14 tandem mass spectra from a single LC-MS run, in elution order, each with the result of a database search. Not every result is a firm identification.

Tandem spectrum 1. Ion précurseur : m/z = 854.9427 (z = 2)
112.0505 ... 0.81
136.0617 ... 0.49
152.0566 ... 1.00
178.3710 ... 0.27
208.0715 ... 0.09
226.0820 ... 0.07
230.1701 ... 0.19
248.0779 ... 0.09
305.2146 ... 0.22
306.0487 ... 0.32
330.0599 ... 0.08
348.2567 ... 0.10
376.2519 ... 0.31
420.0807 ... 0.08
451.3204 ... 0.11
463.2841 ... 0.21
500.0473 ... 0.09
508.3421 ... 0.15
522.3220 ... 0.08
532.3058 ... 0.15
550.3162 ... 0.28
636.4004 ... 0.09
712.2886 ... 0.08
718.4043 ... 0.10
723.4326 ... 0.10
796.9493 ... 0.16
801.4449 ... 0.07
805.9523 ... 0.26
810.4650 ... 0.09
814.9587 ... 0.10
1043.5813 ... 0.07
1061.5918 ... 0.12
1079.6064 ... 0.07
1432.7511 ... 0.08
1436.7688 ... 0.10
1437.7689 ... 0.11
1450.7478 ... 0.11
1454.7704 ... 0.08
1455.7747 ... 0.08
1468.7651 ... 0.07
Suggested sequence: (+304.21)-ASSPAT(+79.97)SSQGK(+304.21) (good)
Molecular formula: C56[13C]14H120N15[15N]4O27P
Source protein: Ribosome-binding protein 1 (Rrbp1, Q99PL5)
Protein positions: 189-199
Identified fragments: tag ion (305.2146); a1 (348.2567); b1 (376.2519); y1 (451.3204); b2 (463.2841); y2 (508.3421); a3 (522.3220); b3-H2O (532.3058); b3 (550.3162); y3 (636.4004); b5 (718.4043); y4 (723.4326); b6-H3PO4 (801.4449); prec-H3PO4 2+ (805.9523); y5 (810.4650); y8-H3PO4 (1061.5918)

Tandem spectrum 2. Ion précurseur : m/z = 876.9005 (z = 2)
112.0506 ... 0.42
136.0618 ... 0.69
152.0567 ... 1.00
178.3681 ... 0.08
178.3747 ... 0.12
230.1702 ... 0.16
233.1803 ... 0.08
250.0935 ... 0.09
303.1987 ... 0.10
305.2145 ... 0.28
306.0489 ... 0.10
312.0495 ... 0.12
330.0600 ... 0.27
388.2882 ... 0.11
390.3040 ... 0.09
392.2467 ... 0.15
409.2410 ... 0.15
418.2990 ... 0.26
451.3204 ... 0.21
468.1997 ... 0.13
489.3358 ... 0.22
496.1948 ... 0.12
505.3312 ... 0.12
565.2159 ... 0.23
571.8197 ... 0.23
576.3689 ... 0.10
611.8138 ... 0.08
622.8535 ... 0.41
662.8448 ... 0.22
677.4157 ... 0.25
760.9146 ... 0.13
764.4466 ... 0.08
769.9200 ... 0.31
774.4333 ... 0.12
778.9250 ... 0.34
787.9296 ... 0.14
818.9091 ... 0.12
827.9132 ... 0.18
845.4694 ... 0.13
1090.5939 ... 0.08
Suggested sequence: (+304.21)-SIS(+79.97)S(+79.97)DSSSSK(+304.21) (speculative); (+304.21)-SISS(+79.97)DSSSS(+79.97)K(+304.21) (speculative); (+304.21)-SISS(+79.97)DSS(+79.97)SSK(+304.21) (speculative); (+304.21)-SISS(+79.97)DS(+79.97)SSSK(+304.21) (speculative)
The site of the modification is ambiguous.
Identified fragments, taking the likeliest candidate: tag ion (305.2145); b1 (392.2467); y1 (451.3204); b2 (505.3312); prec-H3PO4 2+ (827.9132)

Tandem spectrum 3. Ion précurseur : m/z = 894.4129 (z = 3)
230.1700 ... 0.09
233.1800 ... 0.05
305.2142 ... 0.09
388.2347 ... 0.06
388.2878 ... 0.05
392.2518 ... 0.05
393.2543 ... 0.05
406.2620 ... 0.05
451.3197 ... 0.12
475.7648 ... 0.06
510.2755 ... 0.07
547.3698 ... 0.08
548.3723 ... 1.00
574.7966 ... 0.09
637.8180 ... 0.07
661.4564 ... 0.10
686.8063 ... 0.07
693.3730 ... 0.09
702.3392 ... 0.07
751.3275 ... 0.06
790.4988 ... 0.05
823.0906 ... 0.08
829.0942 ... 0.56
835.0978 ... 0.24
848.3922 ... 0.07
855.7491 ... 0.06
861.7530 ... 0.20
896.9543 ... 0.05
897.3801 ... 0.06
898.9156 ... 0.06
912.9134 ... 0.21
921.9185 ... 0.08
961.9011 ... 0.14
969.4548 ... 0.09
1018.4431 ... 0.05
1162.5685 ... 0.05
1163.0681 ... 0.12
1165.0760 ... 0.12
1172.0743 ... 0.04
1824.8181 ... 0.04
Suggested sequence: (+304.21)-TASETRS(+79.97)EGS(+79.97)EYEEIPK(+304.21) (good)
Molecular formula: C95[13C]14H177N23[15N]4O46P2
Source protein: Protein PRRC2A (Prrc2a, Q7TSC1)
Protein positions: 1081-1097
Identified fragments: tag ion (305.2142); b1 (406.2620); y1 (451.3197); b6 2+ (475.7648); b7-H3PO4 2+ (510.2755); y2 (548.3723); b8-H3PO4 2+ (574.7966); y3 (661.4564); b10-H3PO4 2+ (686.8063); b4 (693.3730); b11-H3PO4 2+ (751.3275); y4 (790.4988); prec-H3PO4 3+ (861.7530); b13-H3PO4 2+ (897.3801); b14-H3PO4 2+ (961.9011); b15-H3PO4 2+ (1018.4431)

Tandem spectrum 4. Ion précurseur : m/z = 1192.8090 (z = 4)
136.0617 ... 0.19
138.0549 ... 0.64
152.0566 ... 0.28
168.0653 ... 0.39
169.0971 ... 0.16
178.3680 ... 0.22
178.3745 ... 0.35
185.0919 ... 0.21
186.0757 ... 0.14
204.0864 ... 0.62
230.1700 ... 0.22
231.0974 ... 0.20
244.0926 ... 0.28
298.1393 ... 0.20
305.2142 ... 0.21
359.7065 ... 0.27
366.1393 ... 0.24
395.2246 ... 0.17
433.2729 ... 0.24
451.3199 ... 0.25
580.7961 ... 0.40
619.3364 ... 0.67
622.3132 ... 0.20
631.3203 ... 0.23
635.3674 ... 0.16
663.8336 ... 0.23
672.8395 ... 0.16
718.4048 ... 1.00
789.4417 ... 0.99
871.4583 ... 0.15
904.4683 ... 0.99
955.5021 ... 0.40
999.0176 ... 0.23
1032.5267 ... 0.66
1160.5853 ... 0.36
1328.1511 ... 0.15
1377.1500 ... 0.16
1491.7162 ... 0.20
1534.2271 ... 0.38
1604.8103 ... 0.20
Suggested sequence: (+304.21)-QADVADQQTTELPAENGETENQSPASEEEK(+304.21)EAK(+304.21)S(+79.97)D (fair); (+304.21)-QADVADQQTTELPAENGETENQSPAS(+79.97)EEEK(+304.21)EAK(+304.21)SD (speculative)
The site of the modification is ambiguous.
Source protein: Non-histone chromosomal protein HMG-14 (Hmgn1, P18608)
Protein positions: 62-96
Identified fragments, taking the likeliest candidate: internal PA (169.0971); internal SP (185.0919); internal TE (231.0974); internal DQ (244.0926); internal PAE (298.1393); tag ion (305.2142); b1 (433.2729); b3 (619.3364); y3-H3PO4 (635.3674); b4 (718.4048); b5 (789.4417); y10-H3PO4 2+ (871.4583); b6 (904.4683); y12-H3PO4 2+ (955.5021); y13-H3PO4 2+ (999.0176); b7 (1032.5267); b8 (1160.5853); y19-H3PO4 2+ (1328.1511); b11 (1491.7162); b12 (1604.8103)

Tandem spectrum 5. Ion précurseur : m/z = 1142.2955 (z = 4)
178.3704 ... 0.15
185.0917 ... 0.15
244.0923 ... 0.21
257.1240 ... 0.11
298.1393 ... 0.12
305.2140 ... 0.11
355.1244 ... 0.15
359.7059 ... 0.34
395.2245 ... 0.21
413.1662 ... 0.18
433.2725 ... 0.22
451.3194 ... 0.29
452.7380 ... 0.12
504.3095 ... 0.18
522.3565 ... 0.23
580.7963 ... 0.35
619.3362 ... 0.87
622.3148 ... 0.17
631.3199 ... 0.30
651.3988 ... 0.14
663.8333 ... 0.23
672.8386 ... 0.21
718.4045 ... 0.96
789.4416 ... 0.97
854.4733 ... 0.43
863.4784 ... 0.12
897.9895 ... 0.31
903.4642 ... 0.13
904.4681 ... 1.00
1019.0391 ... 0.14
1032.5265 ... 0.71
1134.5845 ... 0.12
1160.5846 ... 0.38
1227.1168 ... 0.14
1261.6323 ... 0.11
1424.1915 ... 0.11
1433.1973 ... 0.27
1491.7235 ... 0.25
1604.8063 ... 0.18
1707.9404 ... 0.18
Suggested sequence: (+304.21)-QADVADQQTTELPAENGETENQSPAS(+79.97)EEEK(+304.21)EAK(+304.21) (good); (+304.21)-QADVADQQTTELPAENGETENQS(+79.97)PASEEEK(+304.21)EAK(+304.21) (speculative)
The site of the modification is ambiguous.
Molecular formula: C168[13C]21H305N44[15N]6O77P
Source protein: Non-histone chromosomal protein HMG-14 (Hmgn1, P18608)
Protein positions: 62-94
Identified fragments, taking the likeliest candidate: internal SP (185.0917); internal DQ (244.0923); internal QQ (257.1240); internal PAE (298.1393); tag ion (305.2140); b1 (433.2725); y1 (451.3194); b2 (504.3095); y2 (522.3565); b3 (619.3362); y3 (651.3988); b4 (718.4045); b5 (789.4416); y10-H3PO4 2+ (854.4733); y11-H3PO4 2+ (897.9895); y10 2+ (903.4642); b6 (904.4681); y13-H3PO4 2+ (1019.0391); b7 (1032.5265); b8 (1160.5846); y17-H3PO4 2+ (1227.1168); b9 (1261.6323); b11 (1491.7235); b12 (1604.8063); y10-H3PO4 (1707.9404)

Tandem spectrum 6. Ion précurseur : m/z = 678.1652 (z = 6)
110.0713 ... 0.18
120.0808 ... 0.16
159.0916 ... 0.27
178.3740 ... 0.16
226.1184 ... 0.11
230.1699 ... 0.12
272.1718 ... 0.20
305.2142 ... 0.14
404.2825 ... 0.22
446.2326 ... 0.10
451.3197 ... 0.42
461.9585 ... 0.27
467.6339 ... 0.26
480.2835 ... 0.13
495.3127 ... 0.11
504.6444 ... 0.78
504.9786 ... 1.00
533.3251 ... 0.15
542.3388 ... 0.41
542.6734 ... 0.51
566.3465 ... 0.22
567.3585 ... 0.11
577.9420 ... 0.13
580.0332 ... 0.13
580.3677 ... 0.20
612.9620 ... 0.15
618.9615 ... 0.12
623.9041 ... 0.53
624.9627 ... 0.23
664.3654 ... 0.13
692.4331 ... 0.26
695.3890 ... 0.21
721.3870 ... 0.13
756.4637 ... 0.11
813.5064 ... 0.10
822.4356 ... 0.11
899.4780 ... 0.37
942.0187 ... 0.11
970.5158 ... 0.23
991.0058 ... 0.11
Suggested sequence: (+304.21)-VEMGTSSQNDVDMSWIPQETLNQINK(+304.21)AS(+79.97)PR (speculative); (+304.21)-VEMGTS(+79.97)SQNDVDMSWIPQETLNQINK(+304.21)ASPR (speculative)
The site of the modification is ambiguous.
Identified fragments, taking the likeliest candidate: Imm-W (159.0916); y2 (272.1718); tag ion (305.2142); b1 (404.2825); b2 (533.3251); b3 (664.3654); b4 (721.3870); b5 (822.4356)

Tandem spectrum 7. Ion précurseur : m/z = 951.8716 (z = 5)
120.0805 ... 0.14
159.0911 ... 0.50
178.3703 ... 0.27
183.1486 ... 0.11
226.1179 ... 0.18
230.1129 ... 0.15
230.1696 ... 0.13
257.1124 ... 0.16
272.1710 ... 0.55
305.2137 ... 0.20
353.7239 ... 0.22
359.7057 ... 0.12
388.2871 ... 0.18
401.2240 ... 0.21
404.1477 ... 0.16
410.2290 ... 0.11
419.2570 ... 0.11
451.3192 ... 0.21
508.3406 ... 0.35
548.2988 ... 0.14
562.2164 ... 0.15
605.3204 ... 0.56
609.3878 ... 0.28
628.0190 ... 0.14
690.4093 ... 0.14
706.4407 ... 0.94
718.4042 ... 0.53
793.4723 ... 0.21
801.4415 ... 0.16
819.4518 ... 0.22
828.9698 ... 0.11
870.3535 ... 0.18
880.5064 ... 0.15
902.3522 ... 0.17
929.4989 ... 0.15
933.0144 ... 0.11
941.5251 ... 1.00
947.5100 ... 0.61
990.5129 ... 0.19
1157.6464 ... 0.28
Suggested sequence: (+304.21)-NEGITQPLPDS(+79.97)PK(+304.21)PMGTDQAIDALSSDFTC(+57.02)SSPTGK(+304.21) (tentative); (+304.21)-NEGITQPLPDSPK(+304.21)PMGTDQAIDALSS(+79.97)DFTC(+57.02)SSPTGK(+304.21) (speculative); (+304.21)-NEGITQPLPDSPK(+304.21)PMGTDQAIDALS(+79.97)SDFTC(+57.02)SSPTGK(+304.21) (speculative); (+304.21)-NEGITQPLPDSPK(+304.21)PMGTDQAIDALSSDFT(+79.97)C(+57.02)SSPTGK(+304.21) (speculative)
The site of the modification is ambiguous.
Source protein: Calpastatin (Cast, P51125)
Protein positions: 293-328
Identified fragments, taking the likeliest candidate: Imm-F (120.0805); internal QP (226.1179); internal TQ (230.1129); tag ion (305.2137); y4 2+ (353.7239); b1 (419.2570); y1 (451.3192); y2 (508.3406); b2 (548.2988); b3 (605.3204); y3 (609.3878); a4 (690.4093); y4 (706.4407); b4 (718.4042); y5 (793.4723); b5-H2O (801.4415); b5 (819.4518); y6 (880.5064); b6-H2O (929.4989); b6 (947.5100); b8 (1157.6464)

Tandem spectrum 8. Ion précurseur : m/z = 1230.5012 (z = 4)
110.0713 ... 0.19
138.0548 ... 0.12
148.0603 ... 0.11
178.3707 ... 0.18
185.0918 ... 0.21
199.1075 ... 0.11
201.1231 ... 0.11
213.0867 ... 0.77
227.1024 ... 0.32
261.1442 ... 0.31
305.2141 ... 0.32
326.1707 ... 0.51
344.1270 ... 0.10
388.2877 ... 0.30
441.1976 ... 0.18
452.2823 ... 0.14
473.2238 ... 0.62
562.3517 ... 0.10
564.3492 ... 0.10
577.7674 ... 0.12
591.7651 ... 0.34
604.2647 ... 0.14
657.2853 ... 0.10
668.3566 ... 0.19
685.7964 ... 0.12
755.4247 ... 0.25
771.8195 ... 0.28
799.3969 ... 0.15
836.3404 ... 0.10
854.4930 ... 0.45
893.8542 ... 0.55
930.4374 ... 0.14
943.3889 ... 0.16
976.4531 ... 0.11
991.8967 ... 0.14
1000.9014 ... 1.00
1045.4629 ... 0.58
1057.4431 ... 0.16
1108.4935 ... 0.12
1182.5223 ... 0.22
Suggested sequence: (+304.21)-FSEMMDHMGGDEDVDLPEVDGADDDSQDS(+79.97)DDEK(+304.21)MPDLE (tentative); (+304.21)-FSEMMDHMGGDEDVDLPEVDGADDDS(+79.97)QDSDDEK(+304.21)MPDLE (tentative)
The site of the modification is ambiguous.
Source protein: Prostaglandin E synthase 3 (Ptges3, Q9R0Q7)
Protein positions: 123-160
Identified fragments, taking the likeliest candidate: Imm-H (110.0713); y1 (148.0603); internal PD-CO (185.0918); internal PE-CO (199.1075); internal PD (213.0867); internal PE (227.1024); y2 (261.1442); tag ion (305.2141); internal DLP (326.1707); internal MPD (344.1270); internal PEVD (441.1976); b1 (452.2823); y4 (473.2238); internal EK(+304.21) (562.3517); internal K(+304.21)M (564.3492); b7 2+ (591.7651); y5 (604.2647); b8 2+ (657.2853); b3 (668.3566); b9 2+ (685.7964); b11 2+ (771.8195); b4 (799.3969); b12 2+ (836.3404); b13 2+ (893.8542); b5 (930.4374); b14 2+ (943.3889); b15-H2O 2+ (991.8967); b15 2+ (1000.9014); b6 (1045.4629); b16 2+ (1057.4431); b7 (1182.5223)

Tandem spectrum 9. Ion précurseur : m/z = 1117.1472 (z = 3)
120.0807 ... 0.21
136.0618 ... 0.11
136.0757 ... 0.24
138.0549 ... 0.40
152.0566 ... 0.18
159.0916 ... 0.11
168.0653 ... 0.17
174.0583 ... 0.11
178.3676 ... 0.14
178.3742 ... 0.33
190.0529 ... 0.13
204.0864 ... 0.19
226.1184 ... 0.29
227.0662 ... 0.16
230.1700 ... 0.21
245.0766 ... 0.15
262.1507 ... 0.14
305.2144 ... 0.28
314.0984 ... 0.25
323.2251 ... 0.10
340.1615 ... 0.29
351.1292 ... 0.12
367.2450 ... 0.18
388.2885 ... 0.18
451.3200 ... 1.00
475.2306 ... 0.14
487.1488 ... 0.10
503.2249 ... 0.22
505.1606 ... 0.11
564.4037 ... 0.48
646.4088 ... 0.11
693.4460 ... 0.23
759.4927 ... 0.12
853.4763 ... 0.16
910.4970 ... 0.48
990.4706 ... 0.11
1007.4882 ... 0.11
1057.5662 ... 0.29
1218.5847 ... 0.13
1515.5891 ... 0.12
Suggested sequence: (+42.01)-MEDSMDM(+15.99)DMS(+79.97)PLRPQNYLFGC(+57.02)ELK(+304.21) (fair)
Identified fragments: Imm-F (120.0807); Imm-Y (136.0757); b1 (174.0583); tag ion (305.2144); internal PQN (340.1615); internal PLR (367.2450); y1 (451.3200); b4-H2O (487.1488); internal PQNY (503.2249); b4 (505.1606); y2 (564.4037); y3 (693.4460); y4 (853.4763); y5 (910.4970); y6 (1057.5662)

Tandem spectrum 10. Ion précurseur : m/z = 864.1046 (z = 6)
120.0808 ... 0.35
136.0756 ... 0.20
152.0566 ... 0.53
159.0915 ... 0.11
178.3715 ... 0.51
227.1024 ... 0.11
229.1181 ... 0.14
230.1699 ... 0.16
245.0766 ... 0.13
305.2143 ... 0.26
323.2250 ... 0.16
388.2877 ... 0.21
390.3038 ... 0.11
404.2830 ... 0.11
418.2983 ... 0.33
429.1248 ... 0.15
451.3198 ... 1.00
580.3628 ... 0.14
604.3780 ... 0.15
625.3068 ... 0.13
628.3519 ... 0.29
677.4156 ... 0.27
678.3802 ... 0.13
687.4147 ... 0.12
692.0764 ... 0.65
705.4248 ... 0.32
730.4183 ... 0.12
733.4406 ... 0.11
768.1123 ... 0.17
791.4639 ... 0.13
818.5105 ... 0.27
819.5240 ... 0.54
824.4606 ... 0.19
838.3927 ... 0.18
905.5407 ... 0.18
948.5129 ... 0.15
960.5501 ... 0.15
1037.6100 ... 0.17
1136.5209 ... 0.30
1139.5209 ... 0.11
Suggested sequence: (+304.21)-LWTLSANDM(+15.99)EDDS(+79.97)VDLIDSDELLDPEDLK(+304.21)RPDPASLK(+304.21) (tentative); (+304.21)-LWTLSANDM(+15.99)EDDSVDLIDS(+79.97)DELLDPEDLK(+304.21)RPDPASLK(+304.21) (tentative); (+304.21)-LWTLS(+79.97)ANDM(+15.99)EDDSVDLIDSDELLDPEDLK(+304.21)RPDPASLK(+304.21) (speculative)
The site of the modification is ambiguous.
Source protein: Anamorsin (Ciapin1, Q8WTY4)
Protein positions: 195-231
Identified fragments, taking the likeliest candidate: Imm-W (159.0915); internal PE (227.1024); internal DL (229.1181); internal ED (245.0766); tag ion (305.2143); a1 (390.3038); b1 (418.2983); y1 (451.3198); b2 (604.3780); b3-H2O (687.4147); y13 3+ (692.0764); b3 (705.4248); y14 3+ (730.4183); y15 3+ (768.1123); b4 (818.5105); y5 (819.5240); b5 (905.5407); y13 2+ (1037.6100)

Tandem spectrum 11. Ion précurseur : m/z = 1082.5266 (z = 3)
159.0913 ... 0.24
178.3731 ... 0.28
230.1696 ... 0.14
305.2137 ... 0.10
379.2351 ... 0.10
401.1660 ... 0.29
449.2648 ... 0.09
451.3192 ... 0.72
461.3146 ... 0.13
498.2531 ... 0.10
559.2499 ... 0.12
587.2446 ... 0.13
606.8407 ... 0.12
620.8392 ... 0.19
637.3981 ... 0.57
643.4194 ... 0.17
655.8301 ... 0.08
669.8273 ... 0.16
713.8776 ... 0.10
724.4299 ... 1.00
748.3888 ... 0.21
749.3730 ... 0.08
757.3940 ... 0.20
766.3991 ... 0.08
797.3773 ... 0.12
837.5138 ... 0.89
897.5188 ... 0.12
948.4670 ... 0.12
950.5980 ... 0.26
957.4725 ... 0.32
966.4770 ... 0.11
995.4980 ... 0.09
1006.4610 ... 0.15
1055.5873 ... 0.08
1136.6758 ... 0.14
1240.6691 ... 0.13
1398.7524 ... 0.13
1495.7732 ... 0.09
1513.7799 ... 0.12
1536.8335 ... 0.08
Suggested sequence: (+304.21)-RLS(+79.97)NAS(+79.97)ASGQWSPTSDWILSWK(+304.21) (good)
Molecular formula: C127[13C]14H217N33[15N]4O46P2
Source protein: Protein HID1 (Hid1, Q8R1F6)
Protein positions: 668-689
Identified fragments: Imm-W (159.0913); tag ion (305.2137); b4-H3PO4 2+ (379.2351); internal PTSD (401.1660); y1 (451.3192); b1 (461.3146); b6-H3PO4 2+ (498.2531); internal PTSDW (587.2446); y2 (637.3981); b3-H3PO4 (643.4194); b10-H3PO4 2+ (669.8273); y3 (724.4299); y4 (837.5138); y5 (950.5980); b6-H3PO4 (995.4980); b16-H3PO4 2+ (1006.4610); y6 (1136.6758); y10 (1536.8335)

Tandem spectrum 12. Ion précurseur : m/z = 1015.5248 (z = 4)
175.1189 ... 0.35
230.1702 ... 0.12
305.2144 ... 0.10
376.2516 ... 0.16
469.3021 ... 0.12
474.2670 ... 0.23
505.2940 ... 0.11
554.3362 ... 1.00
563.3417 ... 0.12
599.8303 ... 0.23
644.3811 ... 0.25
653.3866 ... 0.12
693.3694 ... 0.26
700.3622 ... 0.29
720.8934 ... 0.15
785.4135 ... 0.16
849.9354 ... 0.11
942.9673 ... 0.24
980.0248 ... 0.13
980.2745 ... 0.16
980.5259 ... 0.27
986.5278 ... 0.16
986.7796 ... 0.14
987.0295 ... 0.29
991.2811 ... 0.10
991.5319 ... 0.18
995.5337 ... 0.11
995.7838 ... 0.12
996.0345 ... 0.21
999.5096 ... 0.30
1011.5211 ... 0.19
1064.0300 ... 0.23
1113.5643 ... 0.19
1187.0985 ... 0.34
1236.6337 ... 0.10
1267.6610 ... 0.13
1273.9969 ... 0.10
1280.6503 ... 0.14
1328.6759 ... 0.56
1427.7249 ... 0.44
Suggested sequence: (+304.21)-AEK(+304.21)TS(+79.97)PTPSVFVELGEEELEAVTARPEAVER (fair); (+304.21)-AEK(+304.21)TSPT(+79.97)PSVFVELGEEELEAVTARPEAVER (speculative)
The site of the modification is ambiguous.
Source protein: Bcl-2-like protein 13 (Bcl2l13, P59017)
Protein positions: 339-369
Identified fragments, taking the likeliest candidate: y1 (175.1189); tag ion (305.2144); b1 (376.2516); b3 2+ (469.3021); y4 (474.2670); b2 (505.2940); b5-H3PO4 2+ (554.3362); y11 2+ (599.8303); b7-H3PO4 2+ (653.3866); b7-H2O 2+ (693.3694); y6 (700.3622); y13 2+ (720.8934); y14 2+ (785.4135); y15 2+ (849.9354); y17 2+ (942.9673); y18 2+ (999.5096); y9-NH3 (1011.5211); y19 2+ (1064.0300); y20 2+ (1113.5643); y21 2+ (1187.0985); y22 2+ (1236.6337); y24 2+ (1328.6759); y26 2+ (1427.7249)

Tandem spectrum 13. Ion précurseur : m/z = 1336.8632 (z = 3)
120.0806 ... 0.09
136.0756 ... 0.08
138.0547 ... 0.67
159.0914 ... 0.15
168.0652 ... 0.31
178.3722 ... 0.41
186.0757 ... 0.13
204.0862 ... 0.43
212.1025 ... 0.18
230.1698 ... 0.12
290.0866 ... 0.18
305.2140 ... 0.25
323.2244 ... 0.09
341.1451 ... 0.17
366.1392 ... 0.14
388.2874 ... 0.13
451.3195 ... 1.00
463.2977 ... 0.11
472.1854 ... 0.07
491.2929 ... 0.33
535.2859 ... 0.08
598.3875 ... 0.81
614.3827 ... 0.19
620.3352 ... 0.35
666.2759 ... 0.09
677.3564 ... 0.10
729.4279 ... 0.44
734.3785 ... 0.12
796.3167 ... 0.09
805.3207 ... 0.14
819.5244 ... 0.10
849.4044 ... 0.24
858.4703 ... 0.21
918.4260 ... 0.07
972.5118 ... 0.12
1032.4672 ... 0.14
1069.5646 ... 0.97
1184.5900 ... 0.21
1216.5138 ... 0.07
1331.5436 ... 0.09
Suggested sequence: (+304.21)-WEGGDS(+79.97)NS(+79.97)DDYDLESDMSNGWDPNEMFK(+304.21) (speculative); (+304.21)-WEGGDS(+79.97)NSDDYDLESDMS(+79.97)NGWDPNEMFK(+304.21) (speculative); (+304.21)-WEGGDS(+79.97)NSDDYDLES(+79.97)DMSNGWDPNEMFK(+304.21) (speculative); (+304.21)-WEGGDSNS(+79.97)DDYDLESDMS(+79.97)NGWDPNEMFK(+304.21) (speculative)
The site of the modification is ambiguous.
Identified fragments, taking the likeliest candidate: Imm-F (120.0806); Imm-Y (136.0756); Imm-W (159.0914); internal PN (212.1025); tag ion (305.2140); internal PNE (341.1451); y1 (451.3195); a1 (463.2977); internal PNEM (472.1854); b1 (491.2929); y6 2+ (535.2859); y2 (598.3875); b2 (620.3352); b3 (677.3564); y3 (729.4279); b4 (734.3785); b5 (849.4044); y4 (858.4703); b6-H3PO4 (918.4260); y5 (972.5118); b7-H3PO4 (1032.4672); y6 (1069.5646); y7 (1184.5900)

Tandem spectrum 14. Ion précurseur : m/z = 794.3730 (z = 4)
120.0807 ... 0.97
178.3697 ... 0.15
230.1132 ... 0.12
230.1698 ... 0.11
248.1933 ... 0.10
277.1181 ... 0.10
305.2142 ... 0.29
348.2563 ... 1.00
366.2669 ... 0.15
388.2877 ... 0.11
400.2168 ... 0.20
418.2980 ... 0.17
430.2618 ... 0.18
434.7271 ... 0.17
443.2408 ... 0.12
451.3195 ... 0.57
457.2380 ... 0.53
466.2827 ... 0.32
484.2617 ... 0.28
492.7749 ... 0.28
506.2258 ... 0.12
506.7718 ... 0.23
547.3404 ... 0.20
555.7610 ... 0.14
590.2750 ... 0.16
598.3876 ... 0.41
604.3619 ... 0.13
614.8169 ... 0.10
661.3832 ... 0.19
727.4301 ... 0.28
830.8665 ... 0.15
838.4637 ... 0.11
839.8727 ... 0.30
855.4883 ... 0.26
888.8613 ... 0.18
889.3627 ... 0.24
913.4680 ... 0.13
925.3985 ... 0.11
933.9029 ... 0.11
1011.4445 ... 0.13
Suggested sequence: (+304.21)-IEGGS(+79.97)S(+79.97)NVFSMFEQTQIQEFK(+304.21) (good)
Molecular formula: C122[13C]14H212N28[15N]4O48P2S
Identified fragments: Imm-F (120.0807); tag ion (305.2142); b1 (418.2980); y1 (451.3195); internal FEQT (506.2258); b2 (547.3404); y2 (598.3876); b3 (604.3619); b4 (661.3832); y3 (727.4301); y4-NH3 (838.4637); y4 (855.4883); b7-H3PO4 (1011.4445)

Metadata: The biological material was derived from Mus musculus. Conditions of this sample: material: pancreas tissue; extract: phosphopeptide enrichment (Fe-NTA). Protease: trypsin. Fragmentation was carried out by HCD, with Orbitrap Fusion Lumos as the instrument.